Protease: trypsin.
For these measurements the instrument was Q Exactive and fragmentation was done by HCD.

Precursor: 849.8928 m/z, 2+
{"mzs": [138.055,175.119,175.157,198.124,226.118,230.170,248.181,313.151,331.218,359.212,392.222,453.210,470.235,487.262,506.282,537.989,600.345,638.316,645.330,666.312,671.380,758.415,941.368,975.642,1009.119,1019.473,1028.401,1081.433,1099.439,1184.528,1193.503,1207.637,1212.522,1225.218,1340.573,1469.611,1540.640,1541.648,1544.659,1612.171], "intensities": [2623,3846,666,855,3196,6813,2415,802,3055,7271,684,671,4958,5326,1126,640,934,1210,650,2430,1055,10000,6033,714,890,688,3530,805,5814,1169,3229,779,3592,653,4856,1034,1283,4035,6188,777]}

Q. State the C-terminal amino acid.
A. Arginine [R].

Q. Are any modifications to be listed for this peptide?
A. Yes, this peptide has a TMT 6/10/11-plex tag on the N-terminus, carbamidomethylation on C3 and carbamidomethylation on C4.

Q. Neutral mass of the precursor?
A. Taking the proton mass 1.00728 off the m/z and then multiplying by 2 gives 1697.771 Da.

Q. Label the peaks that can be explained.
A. y1 = 175.12; y4 = 487.26; y5 = 600.35; y6 = 671.38; y7 = 758.42; y10 = 1193.50; y11 = 1340.57; b1 = 359.21; b2 = 506.28; b3 = 666.31; b5 = 941.37; b6 = 1028.40; b7 = 1099.44; b8 = 1212.52; y4-NH3 = 470.24; b7-H2O = 1081.43; a1 = 331.22; a3 = 638.32; a8 = 1184.53; int. PQ-CO = 198.12; int. PQ = 226.12; int. PQS = 313.15; cleaved tag = 230.17

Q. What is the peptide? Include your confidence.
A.
#1 [TMT6plex]-EFC[Carbamidomethyl]C[Carbamidomethyl]DSALPQSR	99%

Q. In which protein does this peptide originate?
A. DNA mismatch repair protein Msh3 (MSH3, P20585), residues 139 to 150.

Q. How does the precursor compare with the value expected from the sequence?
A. m/z (calc) = 849.8925; error = +0.4 ppm.

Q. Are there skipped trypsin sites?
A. Zero missed sites.

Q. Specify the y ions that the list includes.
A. y1, y4, y5, y6, y7, y10 and y11.